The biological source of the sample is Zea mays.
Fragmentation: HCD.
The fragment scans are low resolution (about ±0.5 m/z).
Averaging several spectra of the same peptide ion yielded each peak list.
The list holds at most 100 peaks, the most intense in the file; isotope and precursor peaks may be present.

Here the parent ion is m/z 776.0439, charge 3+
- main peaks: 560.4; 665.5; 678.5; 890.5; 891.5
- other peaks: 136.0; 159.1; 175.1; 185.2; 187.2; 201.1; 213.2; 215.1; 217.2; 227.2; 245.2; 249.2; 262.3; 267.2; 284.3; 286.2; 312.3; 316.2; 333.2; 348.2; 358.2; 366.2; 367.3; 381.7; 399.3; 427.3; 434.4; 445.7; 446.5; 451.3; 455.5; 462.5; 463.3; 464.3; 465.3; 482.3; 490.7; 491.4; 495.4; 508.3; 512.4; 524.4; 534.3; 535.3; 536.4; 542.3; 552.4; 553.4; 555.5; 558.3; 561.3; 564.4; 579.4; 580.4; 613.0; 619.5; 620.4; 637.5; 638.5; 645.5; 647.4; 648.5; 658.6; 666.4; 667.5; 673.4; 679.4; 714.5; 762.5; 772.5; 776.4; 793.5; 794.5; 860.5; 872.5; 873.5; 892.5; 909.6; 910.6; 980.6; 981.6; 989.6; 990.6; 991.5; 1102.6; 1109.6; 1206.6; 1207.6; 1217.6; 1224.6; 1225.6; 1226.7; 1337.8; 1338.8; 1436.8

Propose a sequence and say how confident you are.
- EHVWIPFAEDIVPDVDMASR (high, 99%)

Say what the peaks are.
- y_1, 175.1
- y_2-NH3, 245.2
- b_2-H2O, 249.2
- b_2, 267.2
- y_3-NH3, 316.2
- b_3-H2O, 348.2
- b_3, 366.2
- b_3 isotope, 367.3
- y_8++, 445.7
- y_4, 464.3
- y_4 isotope, 465.3
- y_9++, 495.4
- a_4, 524.4
- b_4-H2O, 534.3
- b_4-H2O isotope, 535.3
- b_4, 552.4
- b_4 isotope, 553.4
- y_5, 579.4
- y_5 isotope, 580.4
- b_10++, 613.0
- a_5, 637.5
- b_5-H2O, 647.4
- b_5-H2O isotope, 648.5
- b_5, 665.5
- b_5 isotope, 666.4
- y_6, 678.5
- y_6 isotope, 679.4
- b_6, 762.5
- y_7, 793.5
- y_7 isotope, 794.5
- y_8-NH3, 873.5
- y_8, 890.5
- y_8 isotope, 891.5
- b_7, 909.6
- b_7 isotope, 910.6
- b_8, 980.6
- b_8 isotope, 981.6
- y_9, 989.6
- y_9 isotope, 990.6
- y_10, 1102.6
- y_11, 1217.6
- b_10, 1224.6
- b_10 isotope, 1225.6
- b_11, 1337.8
- b_11 isotope, 1338.8
- b_12, 1436.8

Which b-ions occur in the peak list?
b2, b3, b4, b5, b6, b7, b8, b10, b11 and b12.